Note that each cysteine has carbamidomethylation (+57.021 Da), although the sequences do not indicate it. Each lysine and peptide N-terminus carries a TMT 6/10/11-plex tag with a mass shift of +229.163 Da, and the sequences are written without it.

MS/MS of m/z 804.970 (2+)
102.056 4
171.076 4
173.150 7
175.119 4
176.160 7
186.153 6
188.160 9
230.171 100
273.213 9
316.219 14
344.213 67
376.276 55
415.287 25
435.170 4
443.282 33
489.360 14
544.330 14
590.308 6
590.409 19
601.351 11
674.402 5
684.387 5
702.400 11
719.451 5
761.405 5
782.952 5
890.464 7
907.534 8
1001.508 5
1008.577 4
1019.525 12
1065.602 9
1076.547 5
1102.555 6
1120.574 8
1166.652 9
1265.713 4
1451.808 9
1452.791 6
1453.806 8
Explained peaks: 376.276 is y1 +K; 489.360 is y2 +I; 590.409 is y3 +T; 719.451 is y4 +E; 907.534 is y6 +TS; 1008.577 is y7 +T; 1065.602 is y8 +G; 1166.652 is y9 +T; 1265.713 is y10 +V; 344.213 is b1 +N; 443.282 is b2 +V; 544.330 is b3 +T; 601.351 is b4 +G; 702.400 is b5 +T; 1019.525 is b8 +TSE; 1120.574 is b9 +T; 684.387 is b5-H2O; 1001.508 is b8-H2O; 1102.555 is b9-H2O; 316.219 is a1; 415.287 is a2; 674.402 is a5; 102.056 is immonium E; 230.171 is tag ion
Sequence: NVTGTTSETIK
Confidence: 0.99
Other candidates: n/a
Mods: only the fixed ones
Molecular formula: C63[13C]8H123N15[15N]2O24
Monoisotopic mass: 1607.9136 Da
Share of listed intensity explained: 82%
Backbone bonds with an ion: 9 of 10
Source protein: Titin (Ttn, A2ASS6)
Residues: 31604-31614
Observed mass: 1607.925 Da
Stretches of unproven order: T6-S7

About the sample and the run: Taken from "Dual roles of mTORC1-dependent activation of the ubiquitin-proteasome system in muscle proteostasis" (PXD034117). Source organism: Mus musculus. Experimental condition: material: skeletal muscle. The peptides come from proteins digested with trypsin. Data acquired on Q Exactive HF.